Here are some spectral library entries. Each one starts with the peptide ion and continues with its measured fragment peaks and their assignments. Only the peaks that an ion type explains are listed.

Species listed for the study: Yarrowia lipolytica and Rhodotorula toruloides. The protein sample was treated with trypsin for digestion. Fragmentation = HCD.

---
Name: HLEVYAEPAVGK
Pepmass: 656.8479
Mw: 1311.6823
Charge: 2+
mass_to_charge: [110.071,129.102,136.074,147.112,204.134,223.154,251.149,303.200,325.188,362.183,380.191,471.293,479.255,642.325,834.425,842.405,933.505,1010.493,1062.545,1109.557,1175.630]
int: [564,154,90,212,300,501,949,234,124,233,146,658,219,174,319,542,257,299,999,186,391]
ion: ["imm(H)","y1-H2O","imm(Y)","y1","y2","a2","b2","y3","internal-PAVG","b3-H2O","b3","y5","b4","b5","y8","b7","y9","b9","y10","b10","y11"]
Certainty: near certain

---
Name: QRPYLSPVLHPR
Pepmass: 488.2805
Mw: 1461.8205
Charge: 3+
mass_to_charge: [110.070,136.075,169.132,175.118,197.128,205.118,251.149,261.661,268.140,272.171,273.145,285.166,329.687,359.721,364.197,364.691,373.203,403.237,409.230,412.724,421.729,482.276,522.314,528.256,545.283,596.332,621.383,630.371,641.341,658.367,717.403,718.436,727.389,745.398,805.468,913.527,941.519,1054.605]
int: [177,84,160,118,120,87,68,87,58,404,47,73,146,876,195,58,248,146,447,149,191,240,885,46,434,49,408,114,66,551,124,999,349,915,246,54,247,126]
ion: ["imm(H)","imm(Y)","internal-PV-CO","y1","internal-PV","y3++","internal-LH","y4++","b2-NH3","y2","b4++","b2","b5++","y6++","b6-H2O++","b6-NH3++","b6++","y7++","y3","b7-H2O++","b7++","parent-H2O+++","y4","b4-NH3","b4","b10++","y5","a5","b5-NH3","b5","a6","y6","b6-H2O","b6","y7","a8","b8","b9"]
Certainty: near certain

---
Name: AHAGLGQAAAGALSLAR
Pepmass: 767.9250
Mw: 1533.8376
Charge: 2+
mass_to_charge: [175.117,181.108,209.102,280.139,337.160,422.251,450.245,507.264,635.322,687.413,706.357,732.407,758.453,758.915,759.406,777.398,829.489,848.435,900.521,1028.583,1068.589,1085.609,1198.668,1255.708,1326.743]
int: [71,82,556,242,103,98,218,110,122,162,66,185,162,264,190,85,198,67,244,132,76,999,80,494,594]
ion: ["y1","a2","b2","b3","b4","a5","b5","b6","b7","y7","b8","y16++","y8","parent-H2O++","parent-NH3++","b9","y9","b10","y10","y11","y12-NH3","y12","y13","y14","y15"]
Certainty: near certain

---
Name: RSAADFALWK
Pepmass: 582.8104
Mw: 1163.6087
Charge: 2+
mass_to_charge: [120.079,129.101,130.085,147.111,159.077,159.090,316.165,333.191,501.238,573.808,574.297,647.345,648.316,664.385,691.352,719.348,804.433,832.430,990.512,1018.509]
int: [140,190,170,373,74,513,117,435,257,65,119,59,101,100,103,400,232,999,144,329]
ion: ["imm(F)","y1-H2O","y1-NH3","y1","internal-SA","imm(W)","y2-NH3","y2","b5","parent-H2O++","parent-NH3++","y5-NH3","b6","y5","a7","b7","a8","b8","y9-H2O","b9"]
Certainty: near certain

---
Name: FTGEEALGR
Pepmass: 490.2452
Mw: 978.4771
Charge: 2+
mass_to_charge: [120.080,159.076,175.119,187.071,221.128,231.113,232.140,249.123,288.132,316.114,345.223,407.192,407.707,416.262,416.712,435.187,481.240,527.294,545.304,674.346,713.357,731.367,814.404,832.414]
int: [333,20,19,17,363,37,60,188,45,11,61,13,17,128,45,14,78,13,188,78,21,999,25,283]
ion: ["imm(F)","internal-TG","y1","internal-GE","a2","b2-H2O","y2","b2","b3-H2O","internal-GEE","y3","a4","y8-H2O++","y4","y8++","b4","parent-H2O++","y5-H2O","y5","y6","y7-H2O","y7","y8-H2O","y8"]
Certainty: near certain